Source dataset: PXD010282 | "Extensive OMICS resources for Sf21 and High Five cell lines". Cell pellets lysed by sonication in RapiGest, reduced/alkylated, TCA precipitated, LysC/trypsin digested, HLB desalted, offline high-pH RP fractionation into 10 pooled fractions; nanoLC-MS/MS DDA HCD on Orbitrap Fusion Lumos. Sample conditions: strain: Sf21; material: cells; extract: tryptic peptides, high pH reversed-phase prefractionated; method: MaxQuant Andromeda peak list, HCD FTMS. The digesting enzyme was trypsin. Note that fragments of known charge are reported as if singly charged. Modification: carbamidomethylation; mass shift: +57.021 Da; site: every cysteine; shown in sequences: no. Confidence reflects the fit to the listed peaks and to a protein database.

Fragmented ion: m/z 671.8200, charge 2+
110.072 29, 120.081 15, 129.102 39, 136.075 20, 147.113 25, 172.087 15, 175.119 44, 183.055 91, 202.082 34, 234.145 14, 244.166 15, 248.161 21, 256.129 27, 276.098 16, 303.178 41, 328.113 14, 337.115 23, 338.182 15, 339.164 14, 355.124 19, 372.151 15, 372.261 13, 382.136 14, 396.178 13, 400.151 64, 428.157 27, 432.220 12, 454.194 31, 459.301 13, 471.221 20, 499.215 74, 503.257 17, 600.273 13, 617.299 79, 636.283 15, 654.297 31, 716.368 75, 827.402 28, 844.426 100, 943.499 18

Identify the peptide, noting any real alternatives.
(-17.03)-QSSNVQVNAEQR
Match confidence: 0.99

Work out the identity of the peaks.
175.12 -> y1 | 202.08 -> internal SN | 303.18 -> y2 | 382.14 -> b4-H2O | 432.22 -> y3 | 471.22 -> a5 | 499.22 -> b5 | 503.26 -> y4 | 600.27 -> y5-NH3 | 617.30 -> y5 | 716.37 -> y6 | 827.40 -> y7-NH3 | 844.43 -> y7 | 943.50 -> y8

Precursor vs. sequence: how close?
The m/z should be 671.8209 in theory, so the error is -1.4 ppm.